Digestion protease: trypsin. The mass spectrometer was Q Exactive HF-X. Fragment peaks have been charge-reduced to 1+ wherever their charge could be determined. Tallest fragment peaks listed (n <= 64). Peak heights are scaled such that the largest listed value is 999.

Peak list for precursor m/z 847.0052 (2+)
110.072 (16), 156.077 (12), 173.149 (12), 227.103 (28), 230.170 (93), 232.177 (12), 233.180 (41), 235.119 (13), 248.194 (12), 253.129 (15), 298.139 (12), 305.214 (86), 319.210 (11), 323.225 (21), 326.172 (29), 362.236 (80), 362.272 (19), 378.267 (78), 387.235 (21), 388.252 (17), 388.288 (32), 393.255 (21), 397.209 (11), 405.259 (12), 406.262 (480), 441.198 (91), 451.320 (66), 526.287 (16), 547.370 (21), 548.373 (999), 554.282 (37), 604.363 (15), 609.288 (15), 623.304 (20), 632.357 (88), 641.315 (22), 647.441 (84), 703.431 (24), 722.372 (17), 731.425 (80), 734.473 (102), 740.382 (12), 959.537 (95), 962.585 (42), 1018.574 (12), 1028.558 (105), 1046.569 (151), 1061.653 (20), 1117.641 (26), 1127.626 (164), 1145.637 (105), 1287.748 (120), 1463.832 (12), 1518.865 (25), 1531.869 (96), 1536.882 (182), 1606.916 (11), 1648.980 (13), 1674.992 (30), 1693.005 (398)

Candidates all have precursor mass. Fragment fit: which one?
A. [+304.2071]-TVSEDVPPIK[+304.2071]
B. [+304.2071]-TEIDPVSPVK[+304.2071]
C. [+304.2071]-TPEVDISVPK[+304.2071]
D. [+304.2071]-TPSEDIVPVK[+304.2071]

C; [+304.2071]-TPEVDISVPK[+304.2071].

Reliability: confident
Peaks accounted for: 451.32 [y1], 548.37 [y2], 647.44 [y3], 734.47 [y4], 962.59 [y6], 1061.65 [y7], 1287.75 [y9], 406.26 [b1], 632.36 [b3], 731.43 [b4], 959.54 [b6], 1046.57 [b7], 1145.64 [b8], 1028.56 [b7-H2O], 1127.63 [b8-H2O], 378.27 [a1], 604.36 [a3], 703.43 [a4], 1018.57 [a7], 1117.64 [a8], 1693.01 [precursor], 227.10 [int PE], 326.17 [int PEV], 441.20 [int PEVD], 554.28 [int PEVDI], 641.32 [int PEVDIS], 305.21 [whole tag]